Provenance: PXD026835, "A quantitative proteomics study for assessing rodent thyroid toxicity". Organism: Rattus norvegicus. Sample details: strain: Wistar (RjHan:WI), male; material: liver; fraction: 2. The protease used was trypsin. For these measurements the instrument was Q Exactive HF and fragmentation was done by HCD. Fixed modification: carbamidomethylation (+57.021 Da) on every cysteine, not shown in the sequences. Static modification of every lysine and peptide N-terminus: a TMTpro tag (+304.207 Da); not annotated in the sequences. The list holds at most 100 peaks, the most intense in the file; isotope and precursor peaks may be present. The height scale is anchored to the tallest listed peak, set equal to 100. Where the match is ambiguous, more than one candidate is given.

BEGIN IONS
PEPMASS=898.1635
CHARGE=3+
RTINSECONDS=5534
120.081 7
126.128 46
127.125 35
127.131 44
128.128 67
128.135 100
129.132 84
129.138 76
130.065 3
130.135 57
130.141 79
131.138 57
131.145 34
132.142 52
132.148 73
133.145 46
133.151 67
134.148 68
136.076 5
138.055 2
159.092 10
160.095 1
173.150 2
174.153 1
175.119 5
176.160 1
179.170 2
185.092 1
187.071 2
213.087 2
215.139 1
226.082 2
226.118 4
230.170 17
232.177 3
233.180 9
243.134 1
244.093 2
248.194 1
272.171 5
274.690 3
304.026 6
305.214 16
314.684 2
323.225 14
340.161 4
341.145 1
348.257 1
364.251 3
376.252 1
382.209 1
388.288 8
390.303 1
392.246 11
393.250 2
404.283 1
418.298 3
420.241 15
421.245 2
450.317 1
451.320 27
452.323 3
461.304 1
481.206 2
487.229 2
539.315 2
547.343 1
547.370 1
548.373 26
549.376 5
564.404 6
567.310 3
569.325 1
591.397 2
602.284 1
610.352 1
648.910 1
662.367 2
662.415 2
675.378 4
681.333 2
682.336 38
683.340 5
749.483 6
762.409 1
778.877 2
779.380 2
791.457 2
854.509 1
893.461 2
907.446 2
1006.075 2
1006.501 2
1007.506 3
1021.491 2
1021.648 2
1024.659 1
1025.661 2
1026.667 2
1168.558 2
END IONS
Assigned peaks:
120.081  imm(F)
126.128  tag reporter
127.125  tag reporter
127.131  tag reporter
128.128  tag reporter
128.135  tag reporter
129.132  tag reporter
129.138  tag reporter
130.135  tag reporter
130.141  tag reporter
131.138  tag reporter
131.145  tag reporter
132.142  tag reporter
132.148  tag reporter
133.145  tag reporter
133.151  tag reporter
134.148  tag reporter
305.214  cleaved tag
340.161  internal PQN
341.145  internal DPQ
392.246  a1
393.250  a1 13C
420.241  b1
421.245  b1 13C
451.320  y1
452.323  y1 13C
487.229  internal PQNF
539.315  a2
564.404  y2
567.310  b2
591.397  y5²⁺
648.910  y6²⁺
682.336  b3
683.340  b3 13C
749.483  y4
907.446  b5
1006.075  y12²⁺
1021.491  b6
1168.558  b7
Peptide call: DFDPQNFLDDKGQLK
Assignment confidence: secure, 99%
Close rivals: none found
Modifications: only the fixed ones
Theoretical neutral mass: 2691.4690 Da
Mass error: -0.1 ppm
Share of listed intensity explained: 85%
Bond coverage: 11 of 14
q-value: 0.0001
Observed mass: 2691.469 Da
Stretches of unproven order: P4-Q5, L8-D9, G12-Q13